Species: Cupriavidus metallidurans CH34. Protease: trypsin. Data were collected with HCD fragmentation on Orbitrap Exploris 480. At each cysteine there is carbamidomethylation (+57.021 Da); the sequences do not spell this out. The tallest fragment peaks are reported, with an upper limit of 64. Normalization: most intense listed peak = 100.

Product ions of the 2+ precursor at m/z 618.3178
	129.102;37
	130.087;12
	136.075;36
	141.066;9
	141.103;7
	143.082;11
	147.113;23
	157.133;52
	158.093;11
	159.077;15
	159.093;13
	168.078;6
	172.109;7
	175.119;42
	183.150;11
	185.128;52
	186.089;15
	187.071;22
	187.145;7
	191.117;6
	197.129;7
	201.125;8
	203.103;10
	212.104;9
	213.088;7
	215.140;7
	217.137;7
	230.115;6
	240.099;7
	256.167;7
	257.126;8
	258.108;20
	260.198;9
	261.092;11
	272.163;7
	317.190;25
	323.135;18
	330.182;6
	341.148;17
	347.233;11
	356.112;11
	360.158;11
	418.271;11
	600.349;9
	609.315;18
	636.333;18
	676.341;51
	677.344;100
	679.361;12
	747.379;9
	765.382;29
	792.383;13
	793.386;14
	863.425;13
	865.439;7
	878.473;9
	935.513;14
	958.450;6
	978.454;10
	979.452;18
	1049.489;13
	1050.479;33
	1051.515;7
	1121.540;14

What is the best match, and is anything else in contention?
QGATLESMASLK
Assignment confidence: 99%

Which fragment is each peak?
129.102 [y1-18], 130.087 [y1-17], 147.113 [y1], 158.093 [a2], 168.078 [b2-18], 186.089 [b2], 240.099 [b3-17], 257.126 [b3], 260.198 [y2], 341.148 [b4-17], 347.233 [y3], 418.271 [y4], 609.315 [precursor-18^2+], 636.333 [y6], 747.379 [y7-18], 765.382 [y7], 878.473 [y8], 958.450 [b10-18]